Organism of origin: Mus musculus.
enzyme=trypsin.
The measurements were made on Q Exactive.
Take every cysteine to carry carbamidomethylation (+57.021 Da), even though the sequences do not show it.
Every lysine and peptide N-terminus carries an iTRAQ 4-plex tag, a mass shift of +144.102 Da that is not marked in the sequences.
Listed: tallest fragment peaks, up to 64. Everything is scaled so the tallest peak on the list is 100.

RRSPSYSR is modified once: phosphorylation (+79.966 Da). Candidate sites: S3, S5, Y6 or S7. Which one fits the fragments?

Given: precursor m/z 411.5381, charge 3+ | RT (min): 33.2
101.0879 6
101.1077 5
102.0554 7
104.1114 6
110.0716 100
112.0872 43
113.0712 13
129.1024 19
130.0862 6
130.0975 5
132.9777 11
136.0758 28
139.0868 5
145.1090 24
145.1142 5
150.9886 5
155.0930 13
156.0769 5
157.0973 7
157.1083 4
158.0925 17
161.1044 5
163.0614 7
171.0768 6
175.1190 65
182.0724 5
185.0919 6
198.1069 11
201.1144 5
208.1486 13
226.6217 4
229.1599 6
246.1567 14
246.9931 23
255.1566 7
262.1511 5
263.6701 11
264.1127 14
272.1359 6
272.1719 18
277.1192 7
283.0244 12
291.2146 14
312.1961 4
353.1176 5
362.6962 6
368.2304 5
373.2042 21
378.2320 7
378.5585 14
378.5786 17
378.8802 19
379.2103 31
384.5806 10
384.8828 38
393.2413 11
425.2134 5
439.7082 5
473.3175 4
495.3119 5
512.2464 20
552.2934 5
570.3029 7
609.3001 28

Supporting ion data: y4 at 512.2464 and y5 at 609.3001. Fit: S3, not S5. The assignment to S3 agrees with y3 at 425.2134, y4 at 512.2464 and y5 at 609.3001, while the assignment to Y6 does not. The assignment to S3 agrees with y3 at 425.2134, y4 at 512.2464 and y5 at 609.3001, while the assignment to S7 does not. The location is S3: RRS[Phospho]PSYSR.

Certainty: 99%
Fragment annotation:
- y1, 175.1190
- y2, 262.1511
- y3, 425.2134
- y4, 512.2464
- y5, 609.3001
- b2(2+), 229.1599
- y1-H2O, 157.1083
- y1-NH3, 158.0925
- b3-H3PO4(2+), 263.6701
- b4-H3PO4(2+), 312.1961
- parent-H3PO4(3+), 378.8802
- imm. R-NH3, 112.0872
- imm. Y, 136.0758
- cleaved tag, 145.1090